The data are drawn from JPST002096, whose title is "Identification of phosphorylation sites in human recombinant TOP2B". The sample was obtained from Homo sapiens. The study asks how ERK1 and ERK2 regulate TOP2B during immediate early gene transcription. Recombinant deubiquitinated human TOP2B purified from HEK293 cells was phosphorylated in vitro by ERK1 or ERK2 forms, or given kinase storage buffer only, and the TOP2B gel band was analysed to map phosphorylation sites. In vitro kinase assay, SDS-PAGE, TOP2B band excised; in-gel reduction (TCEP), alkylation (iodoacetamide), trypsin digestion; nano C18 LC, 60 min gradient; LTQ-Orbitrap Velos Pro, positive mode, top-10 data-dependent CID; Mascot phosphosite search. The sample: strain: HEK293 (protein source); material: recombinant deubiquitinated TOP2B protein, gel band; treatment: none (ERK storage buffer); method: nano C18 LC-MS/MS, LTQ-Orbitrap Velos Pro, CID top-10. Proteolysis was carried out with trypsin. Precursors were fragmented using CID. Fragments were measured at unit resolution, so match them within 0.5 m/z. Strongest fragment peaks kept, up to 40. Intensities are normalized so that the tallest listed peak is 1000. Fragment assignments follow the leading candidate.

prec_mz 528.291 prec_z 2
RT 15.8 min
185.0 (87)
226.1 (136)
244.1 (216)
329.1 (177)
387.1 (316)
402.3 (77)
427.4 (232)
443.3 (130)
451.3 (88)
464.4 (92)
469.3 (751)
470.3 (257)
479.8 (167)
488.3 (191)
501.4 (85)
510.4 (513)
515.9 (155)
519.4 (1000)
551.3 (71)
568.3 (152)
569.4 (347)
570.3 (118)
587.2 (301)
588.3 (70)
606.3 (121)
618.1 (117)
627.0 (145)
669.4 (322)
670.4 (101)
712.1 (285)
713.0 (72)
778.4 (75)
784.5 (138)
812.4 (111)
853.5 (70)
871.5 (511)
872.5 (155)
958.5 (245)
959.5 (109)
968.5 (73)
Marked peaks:
  519.4 prec-18^2
  469.3 y4
  871.5 y8
  669.4 y6
  387.1 b4
  587.2 b6
  470.3 y4 isotope
  958.5 y9
  427.4 y8-18^2
  244.1 y2 or a3
  488.3 b5
  479.8 y9^2
  872.5 y8 isotope
  568.3 y5
  784.5 y7
  226.1 y2-18
  812.4 b8
  959.5 y9 isotope
  670.4 y6 isotope
  451.3 y4-18
  185.0 b2
  551.3 y5-17
  588.3 b6 isotope
  853.5 y8-18
Call: PSSDTVPKPK [0.99]
Modified residues: none; Elemental formula: C46H78N12O16; Theoretical neutral mass: 1054.5659 Da; Matched intensity: 69%; Source protein: DNA topoisomerase 2-beta (TOP2B, Q02880); Position in protein: 1499-1508; Precursor neutral mass: 1054.567 Da; Order taken from the database: P7-K8, P9-K10